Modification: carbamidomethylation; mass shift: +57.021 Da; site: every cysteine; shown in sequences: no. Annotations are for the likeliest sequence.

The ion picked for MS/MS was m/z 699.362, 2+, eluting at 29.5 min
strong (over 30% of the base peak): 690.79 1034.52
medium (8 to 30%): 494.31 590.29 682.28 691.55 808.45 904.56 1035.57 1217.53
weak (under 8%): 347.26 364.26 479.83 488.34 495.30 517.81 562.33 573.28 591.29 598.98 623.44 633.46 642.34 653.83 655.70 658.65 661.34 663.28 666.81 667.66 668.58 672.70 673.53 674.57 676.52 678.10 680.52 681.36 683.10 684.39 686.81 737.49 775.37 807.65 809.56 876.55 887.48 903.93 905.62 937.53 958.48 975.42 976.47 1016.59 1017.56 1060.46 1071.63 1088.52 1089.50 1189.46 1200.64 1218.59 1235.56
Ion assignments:
494.31: y4
808.45: y7
1034.52: y9
517.81: y9++
598.98: y10++
642.34: y11++
364.26: b3
590.29: b5
775.37: b7
904.56: b8
975.42: b9
1088.52: b10
1217.53: b11
347.26: b3-NH3
887.48: b8-NH3
1200.64: b11-NH3
690.79: precursor-H2O++
495.30: y4 isotope
591.29: b5 isotope
809.56: y7 isotope
905.62: b8 isotope
976.47: b9 isotope
1035.57: y9 isotope
1089.50: b10 isotope
1218.59: b11 isotope
Leading candidate: NSR(+6.02)PEANEALER(+6.02)
Probability: 99%
Modified residues: a heavy SILAC label on R3 and a heavy SILAC label on R12 | Formula: C43[13C]12H92N20O22 | Explained intensity: 76% | Cleavages seen: 9 of 11 | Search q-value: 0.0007 | Protein match: Chloride intracellular channel protein 4 (Clic4, Q9QYB1) | Taxon: Mus musculus | Observed mass: 1396.709 Da | Order not shown by the fragments: P4-E5, A6-N7

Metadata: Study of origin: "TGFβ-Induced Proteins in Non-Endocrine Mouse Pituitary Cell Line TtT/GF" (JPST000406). The sample was taken from Mus musculus. Conditions of this sample: strain: TtT/GF; material: cultured cells; silac mix: vehicle (light) and TGFβ (heavy); fraction: fraction 6. The peptides come from proteins digested with trypsin. Data were collected on LTQ Orbitrap. Fragment m/z values are accurate only to about 0.5.